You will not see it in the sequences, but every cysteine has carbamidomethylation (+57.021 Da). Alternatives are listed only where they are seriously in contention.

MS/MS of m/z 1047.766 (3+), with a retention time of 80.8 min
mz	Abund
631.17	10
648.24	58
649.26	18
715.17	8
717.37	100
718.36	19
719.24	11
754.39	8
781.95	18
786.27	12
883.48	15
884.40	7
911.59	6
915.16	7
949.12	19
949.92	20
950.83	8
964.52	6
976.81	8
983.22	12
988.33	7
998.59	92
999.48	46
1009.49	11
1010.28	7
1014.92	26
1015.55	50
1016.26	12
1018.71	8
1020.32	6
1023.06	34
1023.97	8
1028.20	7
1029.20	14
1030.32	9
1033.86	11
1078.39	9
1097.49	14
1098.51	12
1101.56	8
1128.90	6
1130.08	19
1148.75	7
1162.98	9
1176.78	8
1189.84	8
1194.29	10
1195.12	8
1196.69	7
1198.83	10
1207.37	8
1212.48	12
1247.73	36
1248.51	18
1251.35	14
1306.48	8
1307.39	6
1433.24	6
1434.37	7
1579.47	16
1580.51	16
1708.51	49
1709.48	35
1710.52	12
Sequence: (pyro)-QREMLLEDVGS(ph)EEEPEEDDEAPFQEK (99%)
Mods: cyclisation to pyroglutamate on the N-terminus and phosphorylation on S11; Molecular formula: C128H194N31O57PS; Theoretical neutral mass: 3140.2693 Da; Bond coverage: 10 of 25; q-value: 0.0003; From protein: Nuclear ubiquitous casein and cyclin-dependent kinase substrate 1 (Nucks1, Q80XU3); Protein positions: 103-128; Precursor neutral mass: 3140.276 Da; Stretches of unproven order: Q1-L5, G10-E13, P15-E16, D18-A21, P22-K26
Peak annotations:
631.17 → y5-NH3
648.24 → y5
649.26 → y5 isotope
717.37 → y12++
754.39 → b6
781.95 → y13++
883.48 → b7
884.40 → b7 isotope
983.22 → b17-H3PO4++
998.59 → b8
999.48 → b8 isotope
1015.55 → precursor-H3PO4+++
1023.06 → y17++
1078.39 → y9
1097.49 → b9
1130.08 → y19++
1162.98 → b20-H3PO4++
1194.29 → y20++
1198.83 → b21-H3PO4++
1207.37 → y10
1247.73 → b21++
1251.35 → y21++
1579.47 → b13
1580.51 → b13 isotope
1708.51 → b14
1709.48 → b14 isotope

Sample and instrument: Biological source: Mus musculus. The sample: material: hippocampus; time: 9 months of age; extract: TiO2-enriched phosphopeptides. Cleaved with trypsin. Acquisition details: instrument LTQ Orbitrap Elite, fragmentation CID. Expect fragment mass errors of up to 0.5 m/z.